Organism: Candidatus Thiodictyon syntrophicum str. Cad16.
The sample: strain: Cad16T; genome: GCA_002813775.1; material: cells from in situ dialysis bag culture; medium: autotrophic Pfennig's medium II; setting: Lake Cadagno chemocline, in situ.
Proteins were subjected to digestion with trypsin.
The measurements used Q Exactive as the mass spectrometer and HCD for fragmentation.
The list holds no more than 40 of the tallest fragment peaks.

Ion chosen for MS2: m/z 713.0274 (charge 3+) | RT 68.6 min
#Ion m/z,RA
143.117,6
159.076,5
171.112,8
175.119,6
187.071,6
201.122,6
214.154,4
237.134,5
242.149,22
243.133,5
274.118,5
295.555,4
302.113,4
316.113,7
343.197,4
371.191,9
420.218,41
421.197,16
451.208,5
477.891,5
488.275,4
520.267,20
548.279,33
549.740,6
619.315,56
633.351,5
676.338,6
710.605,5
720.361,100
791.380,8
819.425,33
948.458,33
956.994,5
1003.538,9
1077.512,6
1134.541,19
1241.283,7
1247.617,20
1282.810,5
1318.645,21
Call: AGIEPWHVLGEEVTAQGTSR
P(correct): 99%
Calculated monoisotopic mass: 2136.0600 Da; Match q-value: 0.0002; Source protein: IMP dehydrogenase (THSYN_23450, A0A2K8UDF0); Position in protein: 967-986; Order taken from the database: A1-I3, P5-H7, G17-S19
Assigned peaks: {"int(GI-CO)": 143.12, "int(GT)": 159.08, "int(GI)": 171.11, "y1": 175.12, "int(GE)": 187.07, "int(VT)": 201.12, "a3": 214.15, "int(HV)": 237.13, "b3": 242.15, "int(IE)": 243.13, "int(GEE)": 316.11, "a4": 343.20, "b4": 371.19, "y4": 420.22, "int(PWH)": 421.20, "int(PWHV)": 520.27, "y5": 548.28, "y6": 619.32, "int(PWHVL)": 633.35, "y7": 720.36, "b7": 791.38, "y8": 819.43, "y9": 948.46, "b9": 1003.54, "y10": 1077.51, "y11": 1134.54, "y12": 1247.62, "b12": 1318.65}